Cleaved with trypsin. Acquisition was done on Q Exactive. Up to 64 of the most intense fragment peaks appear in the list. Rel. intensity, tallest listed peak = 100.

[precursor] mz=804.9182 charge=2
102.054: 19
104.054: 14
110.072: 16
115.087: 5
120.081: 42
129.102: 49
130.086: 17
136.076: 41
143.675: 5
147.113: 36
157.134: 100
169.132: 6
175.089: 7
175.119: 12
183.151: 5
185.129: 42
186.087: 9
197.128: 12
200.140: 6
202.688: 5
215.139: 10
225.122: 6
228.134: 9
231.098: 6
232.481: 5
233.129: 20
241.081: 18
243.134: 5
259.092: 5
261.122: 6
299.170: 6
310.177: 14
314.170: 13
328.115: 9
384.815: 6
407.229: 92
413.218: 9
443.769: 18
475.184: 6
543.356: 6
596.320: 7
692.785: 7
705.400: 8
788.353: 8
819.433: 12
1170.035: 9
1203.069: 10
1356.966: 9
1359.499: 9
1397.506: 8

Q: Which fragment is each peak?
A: a2 = 157.134; y3 = 407.229; y1-H2O = 129.102; imm F = 120.081; b2 = 185.129; imm Y = 136.076; y1 = 147.113; internal PY-CO = 233.129; imm E = 102.054; internal EE-H2O = 241.081; y1-NH3 = 130.086; y2 = 310.177; b3 = 314.170; y7 = 819.433; internal IE-CO = 215.139; internal NA = 186.087; internal LN = 228.134; y6 = 705.400; internal IE-H2O = 225.122; internal LNA = 299.170; internal EE-CO = 231.098; internal LN-CO = 200.140; internal PY = 261.122; internal IE = 243.134; internal EE = 259.092

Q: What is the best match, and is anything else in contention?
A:
* AIEESFLNANIPYK [0.99]

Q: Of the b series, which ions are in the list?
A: b2 and b3.